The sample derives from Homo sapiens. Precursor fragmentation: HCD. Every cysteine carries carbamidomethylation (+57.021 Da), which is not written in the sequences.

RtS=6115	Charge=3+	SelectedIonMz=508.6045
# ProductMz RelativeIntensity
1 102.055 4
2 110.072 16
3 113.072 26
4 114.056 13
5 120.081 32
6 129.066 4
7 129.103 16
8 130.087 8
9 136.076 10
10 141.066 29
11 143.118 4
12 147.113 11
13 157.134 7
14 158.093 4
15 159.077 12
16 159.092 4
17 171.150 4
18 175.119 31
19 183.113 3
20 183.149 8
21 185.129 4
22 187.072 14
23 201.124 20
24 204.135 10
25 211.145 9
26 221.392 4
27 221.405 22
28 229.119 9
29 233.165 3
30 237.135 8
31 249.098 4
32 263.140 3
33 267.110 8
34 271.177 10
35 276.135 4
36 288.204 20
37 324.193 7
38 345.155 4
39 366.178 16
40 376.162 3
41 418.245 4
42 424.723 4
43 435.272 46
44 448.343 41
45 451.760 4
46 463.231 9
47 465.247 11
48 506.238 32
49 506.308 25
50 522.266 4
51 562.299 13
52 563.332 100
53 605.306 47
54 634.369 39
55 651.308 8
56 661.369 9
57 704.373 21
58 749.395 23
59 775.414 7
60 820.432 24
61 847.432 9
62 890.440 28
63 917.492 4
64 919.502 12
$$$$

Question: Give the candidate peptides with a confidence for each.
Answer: [+43.0058]-PVEHVVADAGAFLR
Confidence: confident, 99%

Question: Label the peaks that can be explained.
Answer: 175.119 = y1 | 288.204 = y2 | 435.272 = y3 | 506.308 = y4 | 563.332 = y5 | 634.369 = y6 | 749.395 = y7 | 820.432 = y8 | 919.502 = y9 | 141.066 = b1 | 506.238 = b4 | 605.306 = b5 | 704.373 = b6 | 775.414 = b7 | 890.440 = b8 | 158.093 = y1-NH3 | 271.177 = y2-NH3 | 418.245 = y3-NH3 | 113.072 = a1 | 129.066 = internal AG | 159.077 = internal AD-CO | 187.072 = internal AD | 201.124 = internal VE-CO | 229.119 = internal VE | 237.135 = internal HV | 249.098 = internal EH-H2O | 267.110 = internal EH | 276.135 = internal GAF | 366.178 = internal VEH | 465.247 = internal VEHV | 102.055 = immonium E | 110.072 = immonium H | 120.081 = immonium F

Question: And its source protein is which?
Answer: RNA-binding protein NOB1 (NOB1, Q9ULX3), residues 3 to 16.

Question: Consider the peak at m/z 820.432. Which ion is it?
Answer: m/z: 820.432 | Ion: y8 | Description: the last 8 residues (ADAGAFLR), charge 1+